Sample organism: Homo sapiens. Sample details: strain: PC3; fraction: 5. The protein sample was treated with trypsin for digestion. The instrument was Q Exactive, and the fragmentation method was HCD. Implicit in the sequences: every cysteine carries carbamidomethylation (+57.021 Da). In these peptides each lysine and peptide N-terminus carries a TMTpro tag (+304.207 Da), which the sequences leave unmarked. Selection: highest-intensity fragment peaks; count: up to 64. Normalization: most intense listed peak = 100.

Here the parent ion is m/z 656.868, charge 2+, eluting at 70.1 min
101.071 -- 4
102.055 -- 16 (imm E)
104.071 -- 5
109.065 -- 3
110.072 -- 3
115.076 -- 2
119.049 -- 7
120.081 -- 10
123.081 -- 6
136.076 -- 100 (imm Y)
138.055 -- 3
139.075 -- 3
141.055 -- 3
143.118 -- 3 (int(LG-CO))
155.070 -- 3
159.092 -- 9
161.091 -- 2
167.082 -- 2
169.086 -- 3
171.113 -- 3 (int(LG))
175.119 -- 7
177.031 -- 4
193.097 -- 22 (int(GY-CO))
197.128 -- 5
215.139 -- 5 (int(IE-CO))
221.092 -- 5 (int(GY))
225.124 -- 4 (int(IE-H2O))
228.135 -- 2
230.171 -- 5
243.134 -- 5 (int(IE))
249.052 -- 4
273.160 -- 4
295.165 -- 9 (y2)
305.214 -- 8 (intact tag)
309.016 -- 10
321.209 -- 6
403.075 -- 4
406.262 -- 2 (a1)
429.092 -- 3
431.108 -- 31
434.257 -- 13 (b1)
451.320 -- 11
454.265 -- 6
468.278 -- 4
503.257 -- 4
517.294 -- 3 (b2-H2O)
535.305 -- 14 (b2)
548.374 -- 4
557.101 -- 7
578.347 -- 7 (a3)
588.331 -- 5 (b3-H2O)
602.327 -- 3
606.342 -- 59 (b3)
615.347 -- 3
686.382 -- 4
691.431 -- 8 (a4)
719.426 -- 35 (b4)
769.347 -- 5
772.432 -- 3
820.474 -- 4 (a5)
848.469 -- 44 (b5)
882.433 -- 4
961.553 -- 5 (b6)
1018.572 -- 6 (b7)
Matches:
- ETAIELGYL: 99%
Mods: only the fixed ones; Theoretical neutral mass: 1311.7247 Da; Explained intensity: 65%; Cleavages seen: 7 of 8; Protein match: Fumarate hydratase, mitochondrial (FH, P07954); Residues: 484-492; Termini: one end was not made by the enzyme